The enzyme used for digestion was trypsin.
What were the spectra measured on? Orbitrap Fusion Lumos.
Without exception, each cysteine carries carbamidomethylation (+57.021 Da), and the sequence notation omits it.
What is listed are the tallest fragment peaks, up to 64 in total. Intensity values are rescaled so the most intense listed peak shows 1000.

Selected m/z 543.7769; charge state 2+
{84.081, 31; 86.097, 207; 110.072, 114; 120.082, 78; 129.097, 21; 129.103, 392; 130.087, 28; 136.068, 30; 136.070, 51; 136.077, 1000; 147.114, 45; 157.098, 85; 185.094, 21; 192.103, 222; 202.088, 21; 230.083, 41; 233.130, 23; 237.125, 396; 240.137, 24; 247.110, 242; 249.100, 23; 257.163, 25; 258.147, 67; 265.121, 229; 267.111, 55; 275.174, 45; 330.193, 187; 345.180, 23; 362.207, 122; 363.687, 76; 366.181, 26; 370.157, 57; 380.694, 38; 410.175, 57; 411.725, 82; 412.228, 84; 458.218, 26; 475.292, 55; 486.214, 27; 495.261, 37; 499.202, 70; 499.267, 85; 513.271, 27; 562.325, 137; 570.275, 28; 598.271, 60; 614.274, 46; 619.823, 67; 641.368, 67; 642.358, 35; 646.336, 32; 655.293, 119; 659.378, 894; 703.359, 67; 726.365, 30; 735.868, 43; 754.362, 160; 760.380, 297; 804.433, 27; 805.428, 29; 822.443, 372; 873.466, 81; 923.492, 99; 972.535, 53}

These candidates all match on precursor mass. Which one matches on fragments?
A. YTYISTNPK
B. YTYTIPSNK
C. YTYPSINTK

C (YTYPSINTK). Tally of matched b and y ions: 7 for A, 7 for B and 10 for C.

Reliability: 99%
Labelled peaks: {"136.077": "Imm-Y", "659.378": "y6", "237.125": "a2", "129.103": "y1-H2O", "822.443": "y7", "247.110": "b2-H2O", "265.121": "b2", "86.097": "Imm-L/I", "330.193": "y6 2+", "562.325": "y5", "362.207": "y3", "923.492": "y8", "412.228": "y7 2+ isotope", "411.725": "y7 2+", "641.368": "y6-H2O", "410.175": "b3-H2O", "475.292": "y4", "147.114": "y1", "642.358": "y6-NH3", "84.081": "Imm-K-NH3", "130.087": "y1-NH3", "513.271": "internal PSINT", "804.433": "y7-H2O", "345.180": "y3-NH3", "185.094": "internal PS"}
Another precursor seems to contribute: GVTMHEVIGGFSHQK (3+), giving b2 157.098, b3 258.147, y2 275.174, y4 499.267, y5 646.336, b6 655.293, y6 703.359, b7 754.362, y7 760.380, y8 873.466, y9 972.535